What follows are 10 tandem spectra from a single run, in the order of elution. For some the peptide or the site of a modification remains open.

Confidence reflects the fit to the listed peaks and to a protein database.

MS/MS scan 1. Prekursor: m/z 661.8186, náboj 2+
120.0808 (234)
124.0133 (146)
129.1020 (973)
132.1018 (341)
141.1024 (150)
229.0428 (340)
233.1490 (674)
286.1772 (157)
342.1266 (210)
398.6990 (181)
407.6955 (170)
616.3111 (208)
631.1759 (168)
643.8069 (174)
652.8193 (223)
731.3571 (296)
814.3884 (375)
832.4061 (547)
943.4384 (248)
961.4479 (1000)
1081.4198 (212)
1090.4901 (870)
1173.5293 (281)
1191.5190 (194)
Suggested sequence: KGLSEDTTEETL (probable)
Formula: C54H91N13O25; Intensity explained: 58%; Protein: Nucleolin (NCL, P19338)
Matched peaks: 132.1018 -> y1 | 233.1490 -> y2 | 652.8193 -> prec-H2O++ | 731.3571 -> b7 | 814.3884 -> b8-H2O | 832.4061 -> b8 | 943.4384 -> b9-H2O | 961.4479 -> b9 | 1090.4901 -> b10 | 1173.5293 -> b11-H2O

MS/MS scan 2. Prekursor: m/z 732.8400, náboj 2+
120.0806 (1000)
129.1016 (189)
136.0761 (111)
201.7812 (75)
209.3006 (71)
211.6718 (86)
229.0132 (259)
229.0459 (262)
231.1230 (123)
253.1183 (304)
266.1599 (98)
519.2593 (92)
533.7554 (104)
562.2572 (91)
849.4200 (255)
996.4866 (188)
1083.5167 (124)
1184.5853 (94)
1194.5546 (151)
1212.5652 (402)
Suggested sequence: KHPDASVNFSEFS (probable)
Formula: C65H93N17O22; Intensity explained: 64%; Protein: High mobility group protein B1 (HMGB1, P09429)
Matched peaks: 120.0806 -> Imm-F | 253.1183 -> y2 | 266.1599 -> b2 | 533.7554 -> b10-NH3++ | 849.4200 -> b8 | 996.4866 -> b9 | 1083.5167 -> b10 | 1194.5546 -> b11-H2O | 1212.5652 -> b11

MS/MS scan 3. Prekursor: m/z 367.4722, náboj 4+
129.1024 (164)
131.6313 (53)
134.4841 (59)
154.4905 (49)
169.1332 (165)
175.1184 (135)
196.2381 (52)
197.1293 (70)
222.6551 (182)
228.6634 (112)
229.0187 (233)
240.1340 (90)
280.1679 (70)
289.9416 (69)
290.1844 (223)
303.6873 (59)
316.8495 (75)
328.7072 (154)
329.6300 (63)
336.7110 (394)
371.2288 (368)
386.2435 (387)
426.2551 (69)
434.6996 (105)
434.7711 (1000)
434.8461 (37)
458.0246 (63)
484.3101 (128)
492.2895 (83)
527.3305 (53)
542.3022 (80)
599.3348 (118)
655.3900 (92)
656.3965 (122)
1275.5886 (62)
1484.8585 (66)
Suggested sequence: KEIIDPVLDRIR (confident)
Formula: C65H115N19O19; Intensity explained: 69%; Protein: Tubulin alpha-4A chain (TUBA4A, P68366)
Matched peaks: 169.1332 -> internal PV-CO | 175.1184 -> y1 | 197.1293 -> internal PV | 222.6551 -> y3++ | 240.1340 -> b2-H2O | 280.1679 -> y4++ | 290.1844 -> y7+++ | 336.7110 -> y5++ | 371.2288 -> b3 | 386.2435 -> y6++ | 426.2551 -> y7-NH3++ | 434.7711 -> y7++ | 484.3101 -> b4 | 492.2895 -> y8++ | 542.3022 -> y4-NH3 | 599.3348 -> b5 | 655.3900 -> y5-NH3

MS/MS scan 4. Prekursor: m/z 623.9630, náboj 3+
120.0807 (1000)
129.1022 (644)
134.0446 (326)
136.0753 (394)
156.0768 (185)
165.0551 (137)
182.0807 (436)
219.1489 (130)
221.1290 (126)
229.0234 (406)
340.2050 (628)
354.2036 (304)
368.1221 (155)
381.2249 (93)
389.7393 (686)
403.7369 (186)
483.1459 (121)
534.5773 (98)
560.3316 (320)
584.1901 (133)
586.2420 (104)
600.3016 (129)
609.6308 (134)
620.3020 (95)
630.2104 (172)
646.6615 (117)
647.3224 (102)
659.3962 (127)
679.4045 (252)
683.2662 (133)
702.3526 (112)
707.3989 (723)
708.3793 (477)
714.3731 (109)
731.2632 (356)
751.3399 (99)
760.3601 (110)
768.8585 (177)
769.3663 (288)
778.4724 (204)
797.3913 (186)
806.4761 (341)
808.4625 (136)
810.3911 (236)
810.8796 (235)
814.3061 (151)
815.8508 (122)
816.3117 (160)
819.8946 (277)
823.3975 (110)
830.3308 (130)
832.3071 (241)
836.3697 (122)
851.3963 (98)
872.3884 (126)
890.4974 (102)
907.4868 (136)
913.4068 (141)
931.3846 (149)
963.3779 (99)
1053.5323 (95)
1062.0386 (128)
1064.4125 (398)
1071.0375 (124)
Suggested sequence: KRGFAFVTFDDHDTVD (confident)
Formula: C84H120N22O27; Intensity explained: 42%; Protein: Heterogeneous nuclear ribonucleoprotein A3 (HNRNPA3, P51991)
Matched peaks: 120.0807 -> Imm-F | 134.0446 -> y1 | 354.2036 -> b6++ | 368.1221 -> internal DDH | 403.7369 -> b7++ | 483.1459 -> internal DDHD | 560.3316 -> b5 | 586.2420 -> y5 | 679.4045 -> a6 | 683.2662 -> y6-H2O | 702.3526 -> b12-H2O++ | 707.3989 -> b6 | 760.3601 -> b13-NH3++ | 768.8585 -> b13++ | 769.3663 -> b13++ isotope | 778.4724 -> a7 | 806.4761 -> b7 | 810.3911 -> b14-H2O++ | 810.8796 -> b14-NH3++ | 816.3117 -> y7 | 890.4974 -> b8-NH3 | 963.3779 -> y8 | 1064.4125 -> y9

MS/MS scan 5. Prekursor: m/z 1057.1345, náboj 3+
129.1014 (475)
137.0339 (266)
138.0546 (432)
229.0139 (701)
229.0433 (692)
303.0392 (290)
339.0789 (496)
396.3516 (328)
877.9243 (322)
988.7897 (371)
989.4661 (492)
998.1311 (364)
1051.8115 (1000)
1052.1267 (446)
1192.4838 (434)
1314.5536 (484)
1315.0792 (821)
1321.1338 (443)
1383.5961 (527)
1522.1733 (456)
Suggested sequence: KFEHC[Carbamidomethyl]NFNDVTTRLRENELTYYC[Carbamidomethyl]C[Carbamidomethyl] (possible)
Matched peaks: 339.0789 -> y2 | 989.4661 -> y15++ | 1192.4838 -> b9 | 1314.5536 -> y20++

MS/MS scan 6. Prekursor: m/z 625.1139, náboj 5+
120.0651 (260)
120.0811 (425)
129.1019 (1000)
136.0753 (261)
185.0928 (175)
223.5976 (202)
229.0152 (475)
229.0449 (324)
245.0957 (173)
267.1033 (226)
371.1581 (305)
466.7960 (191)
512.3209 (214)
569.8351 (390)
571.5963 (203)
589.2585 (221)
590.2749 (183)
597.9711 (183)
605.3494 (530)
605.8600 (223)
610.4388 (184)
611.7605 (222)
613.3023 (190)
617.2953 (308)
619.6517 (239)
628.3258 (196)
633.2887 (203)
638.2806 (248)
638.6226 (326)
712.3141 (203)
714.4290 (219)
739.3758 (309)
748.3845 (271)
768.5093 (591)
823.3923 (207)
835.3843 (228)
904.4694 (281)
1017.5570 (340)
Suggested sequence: KRVIISAPSADAPM[Oxidation]FVM[Oxidation]GVNHEKYDNSL (possible)
Matched peaks: 120.0811 -> Imm-F | 136.0753 -> Imm-Y | 371.1581 -> internal PSAD | 512.3209 -> b10++ | 569.8351 -> b11++ | 605.3494 -> b12++ | 610.4388 -> b5 | 638.2806 -> y16+++ | 739.3758 -> y6 | 768.5093 -> b7

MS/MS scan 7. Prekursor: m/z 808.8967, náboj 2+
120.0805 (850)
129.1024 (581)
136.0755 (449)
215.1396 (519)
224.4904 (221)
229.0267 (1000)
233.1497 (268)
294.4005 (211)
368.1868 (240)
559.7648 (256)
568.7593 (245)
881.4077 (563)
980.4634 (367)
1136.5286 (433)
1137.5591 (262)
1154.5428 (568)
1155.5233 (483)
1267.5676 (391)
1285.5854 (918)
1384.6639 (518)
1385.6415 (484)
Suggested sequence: KSFYPEEVSSMVLT (probable)
Formula: C73H113N15O24S; Intensity explained: 62%; Protein: Heat shock cognate 71 kDa protein (HSPA8, P11142)
Matched peaks: 120.0805 -> Imm-F | 136.0755 -> Imm-Y | 215.1396 -> y2-H2O | 233.1497 -> y2 | 568.7593 -> b10-H2O++ | 881.4077 -> b7 | 980.4634 -> b8 | 1136.5286 -> b10-H2O | 1154.5428 -> b10 | 1267.5676 -> b11-H2O | 1285.5854 -> b11 | 1384.6639 -> b12

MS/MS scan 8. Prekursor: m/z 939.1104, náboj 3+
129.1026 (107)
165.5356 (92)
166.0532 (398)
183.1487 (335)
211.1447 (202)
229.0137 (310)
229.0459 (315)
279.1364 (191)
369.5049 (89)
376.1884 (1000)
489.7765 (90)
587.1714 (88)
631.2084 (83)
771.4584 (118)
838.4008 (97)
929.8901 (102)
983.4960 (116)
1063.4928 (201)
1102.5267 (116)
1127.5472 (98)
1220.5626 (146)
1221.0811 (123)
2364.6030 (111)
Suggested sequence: KLTVIDTPGFGDHINNENC[Carbamidomethyl]WQPIM[Oxidation] (probable)
Formula: C123H187N33O39S2; Intensity explained: 60%; Protein: Septin-9 (SEPTIN9, Q9UHD8)
Matched peaks: 166.0532 -> y1 | 183.1487 -> internal PI-CO | 211.1447 -> internal PI | 279.1364 -> y2 | 376.1884 -> y3 | 771.4584 -> b7 | 983.4960 -> b18++ | 1063.4928 -> b19++ | 1220.5626 -> b21++

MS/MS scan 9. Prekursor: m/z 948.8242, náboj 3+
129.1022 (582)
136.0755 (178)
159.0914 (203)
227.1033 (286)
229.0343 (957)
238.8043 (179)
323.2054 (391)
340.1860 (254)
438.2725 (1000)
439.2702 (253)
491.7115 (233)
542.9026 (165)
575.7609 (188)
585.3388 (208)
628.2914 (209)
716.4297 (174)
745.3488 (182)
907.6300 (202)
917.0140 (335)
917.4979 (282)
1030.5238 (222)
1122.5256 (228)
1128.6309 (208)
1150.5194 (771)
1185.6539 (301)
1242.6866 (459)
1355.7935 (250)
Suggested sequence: KTHTC[Carbamidomethyl]PPC[Carbamidomethyl]PAPELLGGPSVFLFPPKP (probable)
Formula: C132H202N32O34S2; Intensity explained: 55%
Matched peaks: 227.1033 -> internal PE | 323.2054 -> y3-H2O | 340.1860 -> internal PEL | 438.2725 -> y4 | 491.7115 -> b8++ | 575.7609 -> b10++ | 585.3388 -> y5 | 628.2914 -> b5 | 745.3488 -> b13++ | 1128.6309 -> y10 | 1150.5194 -> b10 | 1185.6539 -> y11 | 1242.6866 -> y12 | 1355.7935 -> y13

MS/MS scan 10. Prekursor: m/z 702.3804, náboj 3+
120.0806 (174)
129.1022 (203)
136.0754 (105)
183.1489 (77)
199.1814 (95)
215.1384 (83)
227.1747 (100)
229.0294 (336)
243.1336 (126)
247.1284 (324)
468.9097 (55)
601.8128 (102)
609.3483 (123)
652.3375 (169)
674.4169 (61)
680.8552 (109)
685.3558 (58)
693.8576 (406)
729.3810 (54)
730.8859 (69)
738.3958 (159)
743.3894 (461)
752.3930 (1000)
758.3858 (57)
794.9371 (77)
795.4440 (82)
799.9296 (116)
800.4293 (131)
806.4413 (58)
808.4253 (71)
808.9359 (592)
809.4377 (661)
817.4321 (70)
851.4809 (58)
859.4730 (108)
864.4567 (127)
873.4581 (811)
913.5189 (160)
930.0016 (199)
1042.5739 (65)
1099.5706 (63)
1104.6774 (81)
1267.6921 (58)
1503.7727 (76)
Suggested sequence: KVESELRSIC[Carbamidomethyl]TTVLELLD (probable)
Formula: C90H157N23O32S; Intensity explained: 68%; Protein: 14-3-3 protein theta (YWHAQ, P27348)
Matched peaks: 199.1814 -> internal LL-CO | 215.1384 -> internal EL-CO | 227.1747 -> internal LL | 243.1336 -> internal EL | 247.1284 -> y2 | 601.8128 -> b10++ | 652.3375 -> b11++ | 693.8576 -> b12-H2O++ | 743.3894 -> b13-H2O++ | 752.3930 -> b13++ | 799.9296 -> b14-H2O++ | 800.4293 -> b14-NH3++ | 808.9359 -> b14++ | 809.4377 -> b14++ isotope | 864.4567 -> b15-H2O++ | 873.4581 -> b15++ | 930.0016 -> b16++ | 1503.7727 -> b13

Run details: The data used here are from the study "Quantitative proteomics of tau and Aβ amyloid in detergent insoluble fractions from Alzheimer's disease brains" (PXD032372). The biological source of the sample is Homo sapiens. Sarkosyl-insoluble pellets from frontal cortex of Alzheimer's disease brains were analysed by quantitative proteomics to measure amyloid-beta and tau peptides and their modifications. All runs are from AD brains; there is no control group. Conditions of this sample: material: frontal cortex; clinical group: Alzheimer's disease. Protease: Lys-N. For these measurements the instrument was Orbitrap Eclipse and fragmentation was done by HCD.